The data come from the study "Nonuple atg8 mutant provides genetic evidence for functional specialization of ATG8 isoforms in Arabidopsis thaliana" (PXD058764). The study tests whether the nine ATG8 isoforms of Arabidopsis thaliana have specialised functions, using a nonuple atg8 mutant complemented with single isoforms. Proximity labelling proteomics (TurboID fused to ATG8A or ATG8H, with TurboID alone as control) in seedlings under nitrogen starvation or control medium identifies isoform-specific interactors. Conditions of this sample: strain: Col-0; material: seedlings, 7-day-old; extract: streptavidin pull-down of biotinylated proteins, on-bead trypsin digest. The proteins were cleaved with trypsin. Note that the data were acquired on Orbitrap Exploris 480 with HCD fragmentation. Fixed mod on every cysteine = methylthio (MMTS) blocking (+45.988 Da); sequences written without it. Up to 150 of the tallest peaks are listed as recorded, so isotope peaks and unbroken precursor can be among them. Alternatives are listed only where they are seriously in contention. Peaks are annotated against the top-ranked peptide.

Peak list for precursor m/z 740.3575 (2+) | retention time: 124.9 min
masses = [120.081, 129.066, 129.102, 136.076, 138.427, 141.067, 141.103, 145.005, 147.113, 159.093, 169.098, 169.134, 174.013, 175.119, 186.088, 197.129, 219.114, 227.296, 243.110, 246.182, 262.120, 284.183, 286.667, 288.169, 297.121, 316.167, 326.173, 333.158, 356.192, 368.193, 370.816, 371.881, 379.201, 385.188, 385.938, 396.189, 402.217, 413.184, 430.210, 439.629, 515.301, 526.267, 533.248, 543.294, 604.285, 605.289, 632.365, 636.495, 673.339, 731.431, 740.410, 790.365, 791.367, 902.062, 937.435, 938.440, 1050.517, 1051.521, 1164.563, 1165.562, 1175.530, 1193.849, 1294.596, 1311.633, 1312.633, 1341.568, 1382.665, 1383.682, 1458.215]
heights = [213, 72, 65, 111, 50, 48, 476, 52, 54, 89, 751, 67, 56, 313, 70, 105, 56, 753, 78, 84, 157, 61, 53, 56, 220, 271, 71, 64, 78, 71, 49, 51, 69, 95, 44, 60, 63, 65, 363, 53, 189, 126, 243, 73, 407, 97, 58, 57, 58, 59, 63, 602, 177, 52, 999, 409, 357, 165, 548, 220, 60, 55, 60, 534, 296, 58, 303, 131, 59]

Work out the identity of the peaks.
y1+: 175.119
y4+: 533.248
y5+: 604.285
y6+: 790.365
y7+: 937.435
y8+: 1050.517
y9+: 1164.563
y10+: 1311.633
y11+: 1382.665
b2+: 169.098
b3+: 316.167
b4+: 430.210
b5+: 543.294
y10-NH3+: 1294.596
b4-NH3+: 413.184
b5-NH3+: 526.267
b6-NH3+: 673.339
a2+: 141.103
a3+: 288.169
a4+: 402.217
a5+: 515.301
internal-AG: 129.066
internal-AF: 219.114
internal-FN: 262.120
internal-AFN: 333.158
immonium F: 120.081
immonium W: 159.093
y5+ isotope: 605.289
y6+ isotope: 791.367
y7+ isotope: 938.440
y8+ isotope: 1051.521
y9+ isotope: 1165.562
y10+ isotope: 1312.633

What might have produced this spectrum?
{"PAFNLFWAGWDR": "90%"}

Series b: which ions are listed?
b2, b3, b4 and b5.